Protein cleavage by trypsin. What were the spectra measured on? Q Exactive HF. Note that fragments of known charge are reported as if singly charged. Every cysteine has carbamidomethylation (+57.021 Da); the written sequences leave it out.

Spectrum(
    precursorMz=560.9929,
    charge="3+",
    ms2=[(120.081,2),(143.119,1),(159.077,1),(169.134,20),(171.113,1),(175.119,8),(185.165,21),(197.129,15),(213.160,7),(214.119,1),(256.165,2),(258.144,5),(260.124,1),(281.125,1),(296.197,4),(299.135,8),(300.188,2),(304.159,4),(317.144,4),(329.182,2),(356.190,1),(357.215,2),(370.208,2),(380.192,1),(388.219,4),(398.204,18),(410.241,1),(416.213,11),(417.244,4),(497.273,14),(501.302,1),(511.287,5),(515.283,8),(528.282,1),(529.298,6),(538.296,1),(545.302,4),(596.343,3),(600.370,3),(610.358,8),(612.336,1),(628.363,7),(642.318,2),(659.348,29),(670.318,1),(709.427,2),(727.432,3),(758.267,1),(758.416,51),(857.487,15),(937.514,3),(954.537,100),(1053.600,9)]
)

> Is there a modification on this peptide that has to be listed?
No, nothing to report.

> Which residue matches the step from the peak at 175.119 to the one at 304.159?
Measured gap 129.040 versus residue mass 129.043: a match to glutamate (E).

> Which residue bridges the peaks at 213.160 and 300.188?
The gap amounts to 87.028; the matching residue is serine (S) at residue mass 87.032.

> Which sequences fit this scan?
* VISATGVVPVVNQIER (very strong, 99%)

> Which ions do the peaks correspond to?
954.537: y8, 758.416: y6, 659.348: y5, 185.165: a2, 169.134: int. VP-CO, 857.487: y7, 197.129: int. VP, 1053.600: y9, 175.119: y1, 610.358: b7-H2O, 213.160: b2, 628.363: b7, 529.298: b6, 258.144: int. TGV, 511.287: b6-H2O, 545.302: y4, 304.159: y2, 417.244: y3, 296.197: int. VVP, 317.144: int. SATG, 596.343: y11-H2O^2+, 727.432: b8, 600.370: a7, 937.514: y8-NH3, 357.215: int. TGVV, 642.318: y5-NH3, 709.427: b8-H2O, 300.188: b3, 256.165: int. GVV, 329.182: int. ATGV, 159.077: int. SA, 260.124: int. SAT, 538.296: int. PVVNQ, 356.190: int. NQI, 214.119: int. VN, 528.282: y4-NH3, 410.241: int. PVVN, 501.302: a6

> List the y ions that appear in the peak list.
y1, y2, y3, y4, y5, y6, y7, y8 and y9.

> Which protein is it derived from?
NADP-dependent oxidoreductase domain-containing protein (VDGE_30692, A0A444RKT9), residues 179 to 194; the same sequence is also encoded elsewhere (other genes: 1).